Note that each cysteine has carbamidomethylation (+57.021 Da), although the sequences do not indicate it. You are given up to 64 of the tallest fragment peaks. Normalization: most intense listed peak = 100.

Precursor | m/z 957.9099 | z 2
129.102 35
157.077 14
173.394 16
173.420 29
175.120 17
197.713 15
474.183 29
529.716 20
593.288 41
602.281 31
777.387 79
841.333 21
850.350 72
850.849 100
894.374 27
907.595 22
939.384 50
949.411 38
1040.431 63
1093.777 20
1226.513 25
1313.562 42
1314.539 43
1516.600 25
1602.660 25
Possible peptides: {"KSPSSDSWTCADTSTER": "99%"}
Modified residues: only the fixed ones
Elemental formula: C76H119N23O33S
Theoretical neutral mass: 1913.8061 Da
Matched intensity: 62%
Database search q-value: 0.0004
Protein match: ADP-ribosylation factor GTPase-activating protein 1 (ARFGAP1, Q8N6T3)
Protein positions: 342-358
Taxon: Homo sapiens
Observed mass: 1913.805 Da
Ions assigned: 850.85 y15++ iso1; 850.35 y15++; 1040.43 y9; 939.38 y8; 1313.56 y11; 593.29 y5; 949.41 precursor-NH3++; 602.28 b6; 474.18 PSSDS internal; 1226.51 y10; 1602.66 y14; 841.33 y15-H2O++; 175.12 y1

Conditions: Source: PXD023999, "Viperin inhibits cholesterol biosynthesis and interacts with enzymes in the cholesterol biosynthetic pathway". Taxonomy: Homo sapiens. The sample: strain: HEK293T; material: cells; genotype: 3x-FLAG-viperin overexpression; treatment: anti-FLAG pull-down; extract: anti-FLAG immunoprecipitation. Digestion protease: trypsin. The mass spectrometer used was Orbitrap Fusion, with HCD as the fragmentation method.